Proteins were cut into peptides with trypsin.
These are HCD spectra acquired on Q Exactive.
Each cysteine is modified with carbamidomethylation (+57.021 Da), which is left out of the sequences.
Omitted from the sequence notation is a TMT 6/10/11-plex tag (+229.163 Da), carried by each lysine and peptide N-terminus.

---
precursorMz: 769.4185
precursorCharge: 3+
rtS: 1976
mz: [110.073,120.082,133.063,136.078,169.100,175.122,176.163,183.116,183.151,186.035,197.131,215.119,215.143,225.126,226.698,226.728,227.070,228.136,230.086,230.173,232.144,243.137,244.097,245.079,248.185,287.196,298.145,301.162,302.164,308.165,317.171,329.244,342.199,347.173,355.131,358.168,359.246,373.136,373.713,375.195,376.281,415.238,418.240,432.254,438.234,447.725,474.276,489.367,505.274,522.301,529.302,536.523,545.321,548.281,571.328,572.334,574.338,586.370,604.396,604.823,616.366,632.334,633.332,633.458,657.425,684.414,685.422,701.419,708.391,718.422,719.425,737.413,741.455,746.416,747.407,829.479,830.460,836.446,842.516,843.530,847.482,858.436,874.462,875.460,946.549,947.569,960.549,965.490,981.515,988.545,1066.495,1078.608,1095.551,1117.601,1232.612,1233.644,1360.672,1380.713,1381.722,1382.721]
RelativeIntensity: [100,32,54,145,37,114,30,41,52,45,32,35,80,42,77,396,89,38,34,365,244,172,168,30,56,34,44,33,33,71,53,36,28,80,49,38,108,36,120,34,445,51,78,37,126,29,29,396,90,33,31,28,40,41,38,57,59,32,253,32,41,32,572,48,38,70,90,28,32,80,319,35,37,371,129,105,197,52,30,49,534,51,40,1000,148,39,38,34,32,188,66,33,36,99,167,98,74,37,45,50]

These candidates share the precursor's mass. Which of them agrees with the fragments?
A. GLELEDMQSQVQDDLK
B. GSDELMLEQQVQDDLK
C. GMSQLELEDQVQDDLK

Answer C: GMSQLELEDQVQDDLK.

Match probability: 0.99
Peaks accounted for:
| m/z | ion |
|---|---|
| 376.281 | y1 |
| 489.367 | y2 |
| 604.396 | y3 |
| 719.425 | y4 |
| 847.482 | y5 |
| 946.549 | y6 |
| 287.196 | b1 |
| 418.240 | b2 |
| 505.274 | b3 |
| 633.332 | b4 |
| 746.416 | b5 |
| 875.460 | b6 |
| 988.545 | b7 |
| 1117.601 | b8 |
| 1232.612 | b9 |
| 1360.672 | b10 |
| 701.419 | y4-H2O |
| 829.479 | y5-H2O |
| 830.460 | y5-NH3 |
| 415.238 | y5-H2O(2+) |
| 529.302 | y7-NH3(2+) |
| 858.436 | b6-NH3 |
| 718.422 | a5 |
| 960.549 | a7 |
| 215.143 | int LE-CO |
| 225.126 | int LE-H2O |
| 227.070 | int ED-H2O |
| 228.136 | int QV |
| 243.137 | int LE |
| 244.097 | int DQ |
| 245.079 | int ED |
| 355.131 | int EDQ-H2O |
| 358.168 | int LED |
| 373.136 | int EDQ |
| 230.173 | tag ion |
| 747.407 | b5 isotope |
| 947.569 | y6 isotope |